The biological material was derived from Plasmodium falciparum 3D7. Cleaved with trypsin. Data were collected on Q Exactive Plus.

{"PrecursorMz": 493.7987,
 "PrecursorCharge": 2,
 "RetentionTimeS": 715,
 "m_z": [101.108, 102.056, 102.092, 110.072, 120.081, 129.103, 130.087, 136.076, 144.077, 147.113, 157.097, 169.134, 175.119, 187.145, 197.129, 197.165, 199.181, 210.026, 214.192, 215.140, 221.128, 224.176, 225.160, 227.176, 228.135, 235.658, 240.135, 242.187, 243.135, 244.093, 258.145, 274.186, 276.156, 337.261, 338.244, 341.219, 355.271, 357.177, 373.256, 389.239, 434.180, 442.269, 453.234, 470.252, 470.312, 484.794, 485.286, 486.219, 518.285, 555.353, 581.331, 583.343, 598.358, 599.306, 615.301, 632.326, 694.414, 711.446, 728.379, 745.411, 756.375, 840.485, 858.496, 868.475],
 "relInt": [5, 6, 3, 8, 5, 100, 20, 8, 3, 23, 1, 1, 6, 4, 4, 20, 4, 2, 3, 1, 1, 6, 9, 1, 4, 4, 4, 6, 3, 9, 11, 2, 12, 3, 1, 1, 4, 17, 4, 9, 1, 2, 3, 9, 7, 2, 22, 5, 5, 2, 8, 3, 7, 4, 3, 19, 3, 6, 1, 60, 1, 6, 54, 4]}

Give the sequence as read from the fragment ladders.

Precursor m/z 493.7987 at 2+ works out to 985.583 Da neutral mass.

y series | from C-terminus | start H2O + H+ (19.018):
y1 147.113: +128.095 = K
y2 276.156: +129.043 = E
y3 389.239: +113.083 = L/I
y4 518.285: +129.046 = E
y5 632.326: +114.041 = N
y6 745.411: +113.085 = L/I
y7 858.496: +113.085 = L/I
Final y -> MH+: 128.09 = K

We read the b series from the N-terminus, starting from a proton (1.007):
b2 242.187: +241.180 = a mass that would fit K + L/I
b3 355.271: +113.084 = L/I
b5 598.358: +243.087 = a mass that would fit D + Q, or E + N, or G + W
b6 711.446: +113.088 = L/I
b7 840.485: +129.039 = E
Last b ion to whole peptide (MH+, less water): 128.09 = K

This spectrum was matched to KLINELEK, which has a computed mass of 985.581 Da. The steps do not tell L from I, so the letters chosen there are not shown by the ladders.

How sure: almost certain
What each peak is: 147.113: y1 | 276.156: y2 | 389.239: y3 | 518.285: y4 | 632.326: y5 | 745.411: y6 | 858.496: y7 | 242.187: b2 | 355.271: b3 | 598.358: b5 | 711.446: b6 | 840.485: b7 | 129.103: y1-H2O | 130.087: y1-NH3 | 258.145: y2-H2O | 615.301: y5-NH3 | 728.379: y6-NH3 | 224.176: b2-H2O | 225.160: b2-NH3 | 337.261: b3-H2O | 338.244: b3-NH3 | 581.331: b5-NH3 | 694.414: b6-NH3 | 101.108: a1 | 214.192: a2 | 484.794: precursor-H2O++ | 485.286: precursor-NH3++ | 199.181: LI-CO internal | 215.140: EL-CO internal | 227.176: LI internal | 228.135: IN internal | 243.135: EL internal | 244.093: NE internal | 341.219: LIN internal | 357.177: INE internal | 486.219: NELE internal | 102.056: imm(E)